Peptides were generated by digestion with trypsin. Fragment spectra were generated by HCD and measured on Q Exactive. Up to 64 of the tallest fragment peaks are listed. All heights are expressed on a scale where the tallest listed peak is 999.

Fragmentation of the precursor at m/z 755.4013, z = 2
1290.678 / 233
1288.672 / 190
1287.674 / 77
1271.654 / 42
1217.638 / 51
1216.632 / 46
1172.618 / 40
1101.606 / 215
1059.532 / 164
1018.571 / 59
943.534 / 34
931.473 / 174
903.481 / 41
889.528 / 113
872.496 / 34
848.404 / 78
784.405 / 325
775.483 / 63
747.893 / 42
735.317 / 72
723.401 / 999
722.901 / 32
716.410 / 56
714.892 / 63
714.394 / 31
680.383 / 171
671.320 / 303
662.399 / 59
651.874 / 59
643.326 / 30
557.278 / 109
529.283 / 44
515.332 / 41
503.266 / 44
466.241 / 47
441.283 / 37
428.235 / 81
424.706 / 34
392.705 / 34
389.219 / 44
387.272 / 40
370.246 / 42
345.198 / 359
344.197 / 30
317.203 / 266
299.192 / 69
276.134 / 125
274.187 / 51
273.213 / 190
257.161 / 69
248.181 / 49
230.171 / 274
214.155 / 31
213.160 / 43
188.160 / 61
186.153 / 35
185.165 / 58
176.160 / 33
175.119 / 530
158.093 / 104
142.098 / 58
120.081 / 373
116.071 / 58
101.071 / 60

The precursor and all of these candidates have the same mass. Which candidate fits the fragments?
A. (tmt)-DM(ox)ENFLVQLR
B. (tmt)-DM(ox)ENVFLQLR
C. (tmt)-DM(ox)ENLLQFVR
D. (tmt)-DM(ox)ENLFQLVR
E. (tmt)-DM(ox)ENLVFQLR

Answer D: (tmt)-DM(ox)ENLFQLVR.

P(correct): 99%
Matched peaks:
m/z 175.119: y1
m/z 274.187: y2
m/z 387.272: y3
m/z 515.332: y4
m/z 662.399: y5
m/z 775.483: y6
m/z 889.528: y7
m/z 1018.571: y8
m/z 345.198: b1
m/z 735.317: b4
m/z 848.404: b5
m/z 158.093: y1-NH3
m/z 257.161: y2-NH3
m/z 370.246: y3-NH3
m/z 872.496: y7-NH3
m/z 1101.606: y9-CH4SO
m/z 428.235: b2-CH4SO
m/z 557.278: b3-CH4SO
m/z 671.320: b4-CH4SO
m/z 784.405: b5-CH4SO
m/z 931.473: b6-CH4SO
m/z 1059.532: b7-CH4SO
m/z 1172.618: b8-CH4SO
m/z 317.203: a1
m/z 723.401: prec-CH4SO^2
m/z 389.219: int. LFQ
m/z 101.071: immonium Q
m/z 120.081: immonium F
m/z 230.171: cleaved tag